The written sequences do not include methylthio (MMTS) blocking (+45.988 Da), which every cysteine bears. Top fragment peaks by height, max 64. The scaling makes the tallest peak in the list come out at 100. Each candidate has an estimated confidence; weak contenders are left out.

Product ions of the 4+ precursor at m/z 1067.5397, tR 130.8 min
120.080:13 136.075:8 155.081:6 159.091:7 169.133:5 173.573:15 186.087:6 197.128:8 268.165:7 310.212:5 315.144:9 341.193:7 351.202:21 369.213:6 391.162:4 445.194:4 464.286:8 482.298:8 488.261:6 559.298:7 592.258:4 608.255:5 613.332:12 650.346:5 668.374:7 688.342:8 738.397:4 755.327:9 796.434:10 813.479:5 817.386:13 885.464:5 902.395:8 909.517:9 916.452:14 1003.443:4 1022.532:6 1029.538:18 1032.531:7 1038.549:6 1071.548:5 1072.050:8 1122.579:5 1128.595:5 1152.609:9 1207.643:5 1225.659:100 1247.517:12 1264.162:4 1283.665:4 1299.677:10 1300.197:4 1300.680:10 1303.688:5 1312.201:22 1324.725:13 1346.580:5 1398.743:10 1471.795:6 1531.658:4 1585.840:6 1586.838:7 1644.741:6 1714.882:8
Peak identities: 120.080 [imm. F] | 136.075 [imm. Y] | 155.081 [internal PG] | 159.091 [imm. W] | 169.133 [internal VP-28] | 186.087 [internal GQ] | 197.128 [internal VP] | 268.165 [internal LPG] | 310.212 [internal PVL] | 315.144 [internal WQ] | 341.193 [y3] | 369.213 [internal PGLT] | 391.162 [internal ENF] | 445.194 [internal TEDV] | 482.298 [internal PGLTI] | 488.261 [y4] | 559.298 [y5] | 608.255 [b5] | 613.332 [y11^2+] | 668.374 [internal PGLTIW] | 688.342 [y6] | 755.327 [b6] | 817.386 [y7] | 902.395 [b7] | 916.452 [y8] | 1003.443 [b8] | 1029.538 [y9] | 1071.548 [y18^2+] | 1072.050 [y18^2+ 13C] | 1122.579 [y30^3+] | 1128.595 [y10] | 1207.643 [y11-18] | 1225.659 [y11] | 1247.517 [b10] | 1303.688 [y23-17^2+] | 1312.201 [y23^2+] | 1324.725 [y12] | 1346.580 [b11] | 1471.795 [y13] | 1531.658 [b13] | 1585.840 [y14] | 1586.838 [y14 13C] | 1644.741 [b14] | 1714.882 [y15]
Suggested sequence: LDYSEFFTEDVGQLPGLTIWQIENFVPVLVEEAFHGK
Probability correct: 0.99
PTMs: none | Formula: C201H292N44O59 | Bond coverage: 22 of 36 | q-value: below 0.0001 | Taxon: Mus musculus

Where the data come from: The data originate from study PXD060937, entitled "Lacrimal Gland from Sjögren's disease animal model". Sample organism: Mus musculus. The sample: material: lacrimal gland; strain: NOR/LtJ (NOD-derived); health: Sjögren's disease model (dry eye); time: 38 weeks of age; extract: urea lysate, S-Trap tryptic digest. Protease used: trypsin. The peptide ions were fragmented by HCD; the mass spectrometer was Orbitrap Fusion ETD.